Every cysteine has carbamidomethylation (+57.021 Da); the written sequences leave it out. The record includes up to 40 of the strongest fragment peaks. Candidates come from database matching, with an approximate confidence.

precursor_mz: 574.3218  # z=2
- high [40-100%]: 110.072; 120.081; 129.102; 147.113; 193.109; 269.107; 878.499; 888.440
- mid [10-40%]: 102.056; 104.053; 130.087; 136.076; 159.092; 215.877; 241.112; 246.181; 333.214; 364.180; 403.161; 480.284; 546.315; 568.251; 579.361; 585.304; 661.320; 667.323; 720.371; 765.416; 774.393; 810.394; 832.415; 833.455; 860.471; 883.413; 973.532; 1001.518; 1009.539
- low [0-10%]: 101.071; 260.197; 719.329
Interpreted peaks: {"y1": 147.11, "y2": 260.20, "b5": 661.32, "b6": 774.39, "b7": 888.44, "b8": 1001.52, "y1-H2O": 129.10, "y1-NH3": 130.09, "a8": 973.53, "immonium E": 102.06, "immonium M": 104.05, "immonium F": 120.08}
Peptide candidates:
#1 FRMPEINIK (99%)
Modifications: none
Calculated monoisotopic mass: 1146.6219 Da
Share of listed intensity explained: 34%
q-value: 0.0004
Protein: AHNAK nucleoprotein (Ahnak, E9Q616)
Protein positions: 4615-4623
Species: Mus musculus
Observed mass: 1146.629 Da
Likely also present: HMLADVFSVK, 2+, precursor 573.80. Ions: y2 246.18, b2 269.11, y3 333.21, y4 480.28, b5 568.25, b6 667.32, y7 765.42, y8 878.50, y9 1009.54

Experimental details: Origin (species): Mus musculus. Proteins were cut into peptides with trypsin. Instrument = Q Exactive HF-X; fragmentation = HCD.